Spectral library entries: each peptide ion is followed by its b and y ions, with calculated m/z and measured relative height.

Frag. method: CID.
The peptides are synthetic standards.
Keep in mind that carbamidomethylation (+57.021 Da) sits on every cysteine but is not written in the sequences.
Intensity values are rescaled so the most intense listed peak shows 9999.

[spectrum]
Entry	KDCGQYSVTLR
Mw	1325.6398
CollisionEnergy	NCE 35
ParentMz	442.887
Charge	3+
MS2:
175.119 : 213 [y_1]
195.129 : 175 [y_3^2]
231.094 : 58 [b_4^2]
244.663 : 861 [y_4^2]
288.179 : 2846 [y_5^2]
288.203 : 2846 [y_2]
295.124 : 1535 [b_5^2]
369.711 : 2707 [y_6^2]
376.655 : 3117 [b_6^2]
389.251 : 9999 [y_3]
404.160 : 408 [b_3]
420.171 : 7114 [b_7^2]
433.740 : 1881 [y_7^2]
461.181 : 3652 [b_4]
469.705 : 4069 [b_8^2]
488.319 : 5878 [y_4]
520.229 : 946 [b_9^2]
542.266 : 246 [y_9^2]
575.351 : 3935 [y_5]
576.771 : 1387 [b_10^2]
589.240 : 3105 [b_5]
599.780 : 1341 [y_10^2]
738.414 : 1401 [y_6]
752.303 : 1586 [b_6]
839.335 : 685 [b_7]
938.404 : 92 [b_8]
1039.451 : 18 [b_9]

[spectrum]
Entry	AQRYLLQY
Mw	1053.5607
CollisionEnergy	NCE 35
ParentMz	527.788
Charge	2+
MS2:
182.081 : 1313 [y_1]
200.103 : 280 [b_2]
260.137 : 6 [b_4^2]
310.140 : 2059 [y_2]
316.679 : 66 [b_5^2]
356.204 : 711 [b_3]
373.221 : 1081 [b_6^2]
423.224 : 5336 [y_3]
428.240 : 860 [y_6^2]
437.251 : 9999 [b_7^2]
492.269 : 104 [y_7^2]
519.267 : 3549 [b_4]
536.308 : 70 [y_4]
632.352 : 3054 [b_5]
699.371 : 475 [y_5]
745.436 : 5859 [b_6]
855.472 : 855 [y_6]
873.494 : 3376 [b_7]

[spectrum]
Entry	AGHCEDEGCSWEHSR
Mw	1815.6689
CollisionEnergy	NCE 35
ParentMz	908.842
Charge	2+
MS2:
262.151 : 184 [y_2]
266.125 : 286 [b_3]
399.210 : 1842 [y_3]
400.137 : 221 [b_7^2]
426.155 : 435 [b_4]
481.201 : 18 [y_7^2]
528.253 : 1023 [y_4]
555.198 : 621 [b_5]
574.233 : 33 [y_9^2]
631.746 : 64 [y_10^2]
645.219 : 41 [b_11^2]
670.225 : 2527 [b_6]
696.268 : 150 [y_11^2]
714.332 : 1028 [y_5]
776.283 : 1858 [y_12^2]
778.270 : 91 [b_13^2]
799.268 : 1905 [b_7]
801.364 : 1826 [y_6]
821.786 : 109 [b_14^2]
844.812 : 9999 [y_13^2]
856.289 : 822 [b_8]
873.323 : 1146 [y_14^2]
961.394 : 724 [y_7]
1016.320 : 1112 [b_9]
1018.416 : 3774 [y_8]
1103.352 : 532 [b_10]
1147.458 : 4055 [y_9]
1262.485 : 2064 [y_10]
1289.431 : 582 [b_11]
1391.528 : 1677 [y_11]
1418.474 : 1313 [b_12]
1551.559 : 1562 [y_12]
1555.532 : 623 [b_13]
1642.565 : 234 [b_14]

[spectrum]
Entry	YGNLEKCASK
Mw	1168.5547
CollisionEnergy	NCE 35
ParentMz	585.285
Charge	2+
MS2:
221.092 : 1105 [b_2]
234.145 : 1612 [y_2]
297.157 : 38 [y_5^2]
305.182 : 1089 [y_3]
335.135 : 4314 [b_3]
353.182 : 88 [b_6^2]
361.679 : 118 [y_6^2]
418.221 : 929 [y_7^2]
433.197 : 62 [b_7^2]
448.219 : 1495 [b_4]
465.213 : 5331 [y_4]
468.716 : 206 [b_8^2]
475.242 : 6742 [y_8^2]
503.753 : 8988 [y_9^2]
512.232 : 243 [b_9^2]
577.262 : 2003 [b_5]
593.308 : 5102 [y_5]
705.357 : 1312 [b_6]
722.350 : 9999 [y_6]
835.434 : 4187 [y_7]
865.387 : 564 [b_7]
936.424 : 2462 [b_8]
949.477 : 1142 [y_8]
1006.499 : 1459 [y_9]
1023.456 : 2973 [b_9]

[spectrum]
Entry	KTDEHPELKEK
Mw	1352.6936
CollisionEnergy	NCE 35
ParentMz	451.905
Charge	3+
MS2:
147.113 : 177 [y_1]
173.092 : 120 [b_3^2]
230.150 : 90 [b_2]
237.613 : 204 [b_4^2]
259.171 : 73 [y_4^2]
276.155 : 335 [y_2]
306.143 : 492 [b_5^2]
345.177 : 1561 [b_3]
354.669 : 492 [b_6^2]
372.219 : 4975 [y_6^2]
419.190 : 940 [b_7^2]
440.748 : 9999 [y_7^2]
474.219 : 657 [b_4]
505.269 : 1628 [y_8^2]
517.334 : 687 [y_4]
539.780 : 625 [b_9^2]
562.783 : 1479 [y_9^2]
604.301 : 5229 [b_10^2]
611.278 : 3352 [b_5]
613.307 : 8905 [y_10^2]
646.377 : 121 [y_5]
708.331 : 65 [b_6]
743.430 : 977 [y_6]
837.374 : 60 [b_7]
950.458 : 20 [b_8]
1009.531 : 13 [y_8]

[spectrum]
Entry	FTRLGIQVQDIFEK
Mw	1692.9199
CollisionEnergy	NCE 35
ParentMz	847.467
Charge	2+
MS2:
249.123 : 131 [b_2]
276.155 : 611 [y_2]
405.224 : 1234 [b_3]
408.740 : 324 [b_7^2]
423.224 : 2104 [y_3]
458.274 : 321 [b_8^2]
518.309 : 603 [b_4]
522.303 : 436 [b_9^2]
536.308 : 4055 [y_4]
560.306 : 619 [y_9^2]
575.330 : 1168 [b_5]
579.817 : 954 [b_10^2]
636.359 : 942 [b_11^2]
645.359 : 965 [y_11^2]
651.335 : 1221 [y_5]
688.414 : 2220 [b_6]
709.893 : 936 [b_12^2]
773.933 : 2837 [y_13^2]
774.414 : 3071 [b_13^2]
779.393 : 2444 [y_6]
816.473 : 9999 [b_7]
878.462 : 1101 [y_7]
915.541 : 3188 [b_8]
1006.520 : 2063 [y_8]
1043.600 : 1539 [b_9]
1119.604 : 761 [y_9]
1158.627 : 9594 [b_10]
1176.626 : 807 [y_10]
1271.711 : 3618 [b_11]
1289.710 : 751 [y_11]
1418.779 : 2402 [b_12]
1445.811 : 291 [y_12]
1546.859 : 739 [y_13]
1547.822 : 3296 [b_13]

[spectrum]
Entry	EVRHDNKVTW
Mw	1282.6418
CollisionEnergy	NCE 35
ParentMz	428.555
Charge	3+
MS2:
193.113 : 25 [b_3^2]
205.097 : 5356 [y_1]
229.118 : 138 [b_2]
261.643 : 640 [b_4^2]
267.158 : 35 [y_4^2]
306.145 : 2245 [y_2]
319.156 : 323 [b_5^2]
324.179 : 189 [y_5^2]
376.178 : 449 [b_6^2]
381.693 : 825 [y_6^2]
405.213 : 1065 [y_3]
440.225 : 624 [b_7^2]
450.222 : 422 [y_7^2]
489.759 : 2178 [b_8^2]
522.278 : 2929 [b_4]
528.273 : 1151 [y_8^2]
533.308 : 842 [y_4]
540.283 : 9999 [b_9^2]
577.807 : 502 [y_9^2]
637.305 : 217 [b_5]
647.351 : 1645 [y_5]
751.348 : 180 [b_6]
762.378 : 857 [y_6]
879.443 : 32 [b_7]
899.437 : 15 [y_7]

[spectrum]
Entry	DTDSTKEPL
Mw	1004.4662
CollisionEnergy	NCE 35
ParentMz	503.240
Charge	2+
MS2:
217.082 : 1481 [b_2]
229.155 : 6928 [y_2]
294.174 : 21 [y_5^2]
332.109 : 880 [b_3]
337.690 : 23 [y_6^2]
358.197 : 629 [y_3]
389.167 : 209 [b_7^2]
395.203 : 204 [y_7^2]
419.141 : 1274 [b_4]
437.693 : 2934 [b_8^2]
445.727 : 1880 [y_8^2]
486.292 : 1500 [y_4]
520.189 : 530 [b_5]
587.340 : 1753 [y_5]
648.284 : 953 [b_6]
674.372 : 2153 [y_6]
777.326 : 9999 [b_7]
789.399 : 4248 [y_7]
874.379 : 226 [b_8]
890.447 : 6 [y_8]

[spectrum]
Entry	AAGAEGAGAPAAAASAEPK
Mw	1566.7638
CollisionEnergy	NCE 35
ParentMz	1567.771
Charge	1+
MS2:
444.245 : 31 [y_4]
457.204 : 36 [b_6]
528.241 : 161 [b_7]
531.277 : 479 [y_5]
585.263 : 357 [b_8]
602.314 : 807 [y_6]
656.300 : 666 [b_9]
673.352 : 1111 [y_7]
744.389 : 1326 [y_8]
753.353 : 389 [b_10]
815.426 : 229 [y_9]
824.390 : 657 [b_11]
895.427 : 1149 [b_12]
912.479 : 9999 [y_10]
966.464 : 1293 [b_13]
983.516 : 1193 [y_11]
1037.501 : 969 [b_14]
1040.537 : 3174 [y_12]
1111.574 : 1065 [y_13]
1124.533 : 704 [b_15]
1168.596 : 6249 [y_14]
1195.570 : 815 [b_16]
1297.638 : 1106 [y_15]
1324.613 : 4594 [b_17]
1368.675 : 767 [y_16]
1421.666 : 119 [b_18]
1425.697 : 4502 [y_17]
1496.734 : 347 [y_18]

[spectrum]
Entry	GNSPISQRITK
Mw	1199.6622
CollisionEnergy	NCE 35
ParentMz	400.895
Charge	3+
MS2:
147.113 : 94 [y_1]
172.072 : 3801 [b_2]
181.126 : 14 [y_3^2]
248.160 : 36 [y_2]
259.104 : 1025 [b_3]
259.176 : 1025 [y_4^2]
323.206 : 323 [y_5^2]
356.156 : 69 [b_4]
361.245 : 121 [y_3]
366.722 : 1866 [y_6^2]
420.720 : 26 [b_8^2]
423.264 : 1588 [y_7^2]
469.241 : 93 [b_5]
471.790 : 9999 [y_8^2]
477.262 : 119 [b_9^2]
515.306 : 8564 [y_9^2]
517.346 : 36 [y_4]
527.786 : 215 [b_10^2]
556.273 : 108 [b_6]
572.328 : 27 [y_10^2]
645.404 : 20 [y_5]
732.436 : 32 [y_6]

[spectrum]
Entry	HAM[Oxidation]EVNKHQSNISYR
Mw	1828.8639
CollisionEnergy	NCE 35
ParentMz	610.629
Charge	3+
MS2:
175.119 : 67 [y_1]
209.103 : 444 [b_2]
213.111 : 66 [y_3^2]
243.094 : 18 [b_4^2]
269.653 : 96 [y_4^2]
338.182 : 147 [y_2]
356.139 : 163 [b_3]
370.190 : 31 [y_6^2]
413.697 : 21 [b_7^2]
425.214 : 641 [y_3]
434.220 : 547 [y_7^2]
485.181 : 671 [b_4]
502.749 : 2978 [y_8^2]
538.298 : 383 [y_4]
546.256 : 604 [b_9^2]
566.797 : 696 [y_9^2]
584.250 : 1496 [b_5]
589.772 : 9999 [b_10^2]
623.818 : 265 [y_10^2]
646.794 : 166 [b_11^2]
652.341 : 323 [y_5]
673.352 : 756 [y_11^2]
698.293 : 421 [b_6]
703.336 : 397 [b_12^2]
737.873 : 537 [y_12^2]
739.373 : 1612 [y_6]
811.391 : 2512 [y_13^2]
826.388 : 1493 [b_7]
828.383 : 547 [b_14^2]
846.910 : 1677 [y_14^2]
867.432 : 1865 [y_7]
963.447 : 75 [b_8]
1004.491 : 554 [y_8]
1091.505 : 60 [b_9]
1405.664 : 8 [b_12]

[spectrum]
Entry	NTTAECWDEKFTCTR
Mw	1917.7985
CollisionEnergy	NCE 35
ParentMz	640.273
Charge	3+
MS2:
216.098 : 1116 [b_2]
218.602 : 5 [y_3^2]
269.126 : 18 [y_4^2]
276.167 : 105 [y_2]
317.146 : 244 [b_3]
388.183 : 253 [b_4]
406.708 : 197 [y_6^2]
436.197 : 257 [y_3]
471.229 : 1523 [y_7^2]
517.225 : 622 [b_5]
528.743 : 475 [y_8^2]
537.245 : 601 [y_4]
618.253 : 552 [b_10^2]
621.782 : 723 [y_9^2]
677.256 : 144 [b_6]
684.313 : 581 [y_5]
691.788 : 181 [b_11^2]
701.798 : 1119 [y_10^2]
742.312 : 207 [b_12^2]
766.319 : 4130 [y_11^2]
801.837 : 8949 [y_12^2]
812.408 : 157 [y_6]
822.327 : 85 [b_13^2]
852.361 : 9999 [y_13^2]
863.335 : 73 [b_7]
872.851 : 143 [b_14^2]
902.885 : 158 [y_14^2]
941.451 : 53 [y_7]
978.362 : 106 [b_8]
1056.478 : 17 [y_8]
1107.405 : 63 [b_9]
1242.557 : 16 [y_9]

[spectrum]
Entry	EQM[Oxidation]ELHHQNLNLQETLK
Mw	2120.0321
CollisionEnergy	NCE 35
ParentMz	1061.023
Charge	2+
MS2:
361.245 : 1093 [y_3]
405.144 : 43 [b_3]
490.287 : 1379 [y_4]
525.227 : 84 [b_8^2]
534.186 : 205 [b_4]
536.803 : 171 [y_9^2]
582.249 : 350 [b_9^2]
618.346 : 1706 [y_5]
647.271 : 565 [b_5]
669.362 : 748 [y_11^2]
731.430 : 996 [y_6]
737.892 : 2055 [y_12^2]
752.354 : 562 [b_12^2]
784.329 : 2583 [b_6]
794.434 : 2048 [y_13^2]
816.383 : 1319 [b_13^2]
845.473 : 2900 [y_7]
858.955 : 925 [y_14^2]
880.905 : 1620 [b_14^2]
921.388 : 2549 [b_7]
931.429 : 1875 [b_15^2]
932.473 : 2481 [y_15^2]
958.557 : 1162 [y_8]
987.971 : 6821 [b_16^2]
996.502 : 7690 [y_16^2]
1049.447 : 1079 [b_8]
1072.600 : 2900 [y_9]
1163.490 : 907 [b_9]
1200.658 : 5463 [y_10]
1276.574 : 1438 [b_10]
1337.717 : 9999 [y_11]
1390.617 : 1429 [b_11]
1474.776 : 5327 [y_12]
1503.701 : 2035 [b_12]
1587.860 : 1120 [y_13]
1631.760 : 1230 [b_13]
1716.903 : 114 [y_14]
1760.802 : 1307 [b_14]